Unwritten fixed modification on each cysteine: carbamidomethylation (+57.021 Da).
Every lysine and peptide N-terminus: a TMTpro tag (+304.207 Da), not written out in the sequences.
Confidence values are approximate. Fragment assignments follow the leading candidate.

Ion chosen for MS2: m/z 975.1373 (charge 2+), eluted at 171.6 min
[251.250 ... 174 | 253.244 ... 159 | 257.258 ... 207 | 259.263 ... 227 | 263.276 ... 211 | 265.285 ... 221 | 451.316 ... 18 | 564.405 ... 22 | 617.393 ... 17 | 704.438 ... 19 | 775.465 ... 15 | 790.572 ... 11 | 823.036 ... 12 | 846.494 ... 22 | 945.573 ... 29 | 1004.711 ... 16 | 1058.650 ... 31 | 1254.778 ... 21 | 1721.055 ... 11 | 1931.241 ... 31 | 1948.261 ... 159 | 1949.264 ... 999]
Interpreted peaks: 451.316 [y1 +K] | 564.405 [y2 +I] | 790.572 [y4 +LL] | 1004.711 [y6 +LT] | 617.393 [b3 +AQL] | 704.438 [b4 +S] | 775.465 [b5 +A] | 846.494 [b6 +A] | 945.573 [b7 +V] | 1058.650 [b8 +L] | 1254.778 [b10-H2O] | 1949.264 [precursor]
Sequences that fit:
- AQLSAAVLTLLIK (high, 90%)
Mods: only the fixed ones
Molecular formula: C78[13C]14H163N17[15N]4O23
Matched intensity: 46%
Protein match: Lon protease homolog, mitochondrial (Lonp1, A0A9J7G0I4)
Residues: 689-701

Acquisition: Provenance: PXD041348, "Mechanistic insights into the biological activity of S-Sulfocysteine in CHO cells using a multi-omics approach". The sample was obtained from Cricetulus griseus. Conditions of this sample: run type: fraction series; strain: CHO-K1 GS; material: cells; extract: tryptic peptides, high pH reversed-phase fraction; fraction: fraction 4. Proteins were proteolysed with trypsin. Source instrument: timsTOF Pro.